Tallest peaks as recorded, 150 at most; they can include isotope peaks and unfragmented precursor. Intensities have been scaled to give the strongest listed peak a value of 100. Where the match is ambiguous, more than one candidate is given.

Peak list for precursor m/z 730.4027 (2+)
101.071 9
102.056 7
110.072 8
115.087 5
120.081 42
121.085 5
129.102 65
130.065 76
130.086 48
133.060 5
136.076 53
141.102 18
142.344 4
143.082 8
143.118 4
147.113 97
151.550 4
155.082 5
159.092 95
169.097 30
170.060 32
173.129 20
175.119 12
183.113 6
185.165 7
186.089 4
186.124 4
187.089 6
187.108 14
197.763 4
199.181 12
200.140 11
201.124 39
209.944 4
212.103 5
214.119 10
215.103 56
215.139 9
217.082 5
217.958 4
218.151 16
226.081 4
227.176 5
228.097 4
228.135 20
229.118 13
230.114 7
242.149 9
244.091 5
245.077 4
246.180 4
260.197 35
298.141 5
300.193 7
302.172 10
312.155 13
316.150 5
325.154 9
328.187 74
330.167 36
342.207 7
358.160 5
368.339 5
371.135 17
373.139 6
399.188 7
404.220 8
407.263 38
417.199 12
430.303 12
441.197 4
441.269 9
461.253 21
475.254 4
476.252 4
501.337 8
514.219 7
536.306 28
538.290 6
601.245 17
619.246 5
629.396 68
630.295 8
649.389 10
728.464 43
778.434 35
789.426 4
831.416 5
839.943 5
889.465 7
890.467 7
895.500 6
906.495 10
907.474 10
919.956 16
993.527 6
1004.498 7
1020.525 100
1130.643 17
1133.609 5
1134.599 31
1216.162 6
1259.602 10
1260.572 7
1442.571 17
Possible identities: {"[Formyl]-STLSDSLVGAAGIIK": 0.75, "S[Formyl]TLSDSLVGAAGIIK": 0.10, "ST[Formyl]LSDSLVGAAGIIK": 0.05}
Too few site-determining ions to place the modification firmly.
Source protein: Elongation factor 2 (Tb10.70.2650, Q38BE4)
Organism: Trypanosoma brucei
Observed mass: 1458.791 Da
Labelled peaks, taking the likeliest candidate: y1 +K = 147.113; y2 +I = 260.197; y4 +GI = 430.303; y5 +A = 501.337; y7 +GA = 629.396; y8 +V = 728.464; y12 = 1130.643; b2 +[Formyl]-ST = 217.082; b3 +L = 330.167; b4 +S = 417.199; b8 = 831.416; y1-H2O = 129.102; y1-NH3 = 130.086; b3-H2O = 312.155; b4-H2O = 399.188; b5-H2O = 514.219; b6-H2O = 601.245; a3 = 302.172; internal-VGA = 228.135; internal-AGI = 242.149; internal-LSD-H2O = 298.141; internal-SLV = 300.193; internal-LSD = 316.150

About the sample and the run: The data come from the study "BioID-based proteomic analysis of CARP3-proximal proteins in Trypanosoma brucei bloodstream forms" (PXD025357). The sample derives from Trypanosoma brucei. Experimental condition: material: cells; time: bloodstream form. Digest: trypsin. The instrument in this experiment was Q Exactive. Fragment m/z values are singly charged equivalents where a charge could be assigned, and as recorded otherwise.